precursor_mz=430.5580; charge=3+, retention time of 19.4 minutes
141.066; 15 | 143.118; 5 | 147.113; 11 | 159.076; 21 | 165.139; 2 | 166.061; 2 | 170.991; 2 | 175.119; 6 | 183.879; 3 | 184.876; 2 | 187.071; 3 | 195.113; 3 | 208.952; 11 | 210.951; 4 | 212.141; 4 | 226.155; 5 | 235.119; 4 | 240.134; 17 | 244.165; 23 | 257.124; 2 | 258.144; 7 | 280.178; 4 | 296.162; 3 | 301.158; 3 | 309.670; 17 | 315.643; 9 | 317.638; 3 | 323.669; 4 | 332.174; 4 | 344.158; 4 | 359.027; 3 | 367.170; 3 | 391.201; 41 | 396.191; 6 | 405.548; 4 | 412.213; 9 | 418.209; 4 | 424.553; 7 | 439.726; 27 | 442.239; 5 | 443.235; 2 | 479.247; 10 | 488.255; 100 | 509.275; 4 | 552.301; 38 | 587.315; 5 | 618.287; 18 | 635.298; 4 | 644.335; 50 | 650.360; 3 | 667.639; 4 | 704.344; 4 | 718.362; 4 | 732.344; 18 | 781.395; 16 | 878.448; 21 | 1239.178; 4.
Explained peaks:
147.113 → y1
159.076 → a2
187.071 → b2
195.113 → PP internal
226.155 → y2-H2O
235.119 → PH internal
240.134 → EK-H2O internal
244.165 → y2
258.144 → EK internal
323.669 → b6^2
332.174 → PPH internal
344.158 → TQN internal
391.201 → y7^2
424.553 → precursor-H2O^3
439.726 → y8^2
479.247 → y9-H2O^2
488.255 → y9^2
509.275 → b5
552.301 → y10^2
587.315 → y5
644.335 → y6
781.395 → y7
878.448 → y8
First choice: GEKPPHGTQNPK
Estimated confidence: 0.99
Alternative assignments: none
Mods: none
Formula: C55H88N18O18
Matched intensity: 69%

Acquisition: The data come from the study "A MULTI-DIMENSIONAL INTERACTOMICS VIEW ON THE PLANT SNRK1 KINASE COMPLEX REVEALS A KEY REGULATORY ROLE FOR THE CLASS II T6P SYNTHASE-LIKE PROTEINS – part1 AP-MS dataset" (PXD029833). The analysed material came from Arabidopsis thaliana. The sample was digested using trypsin.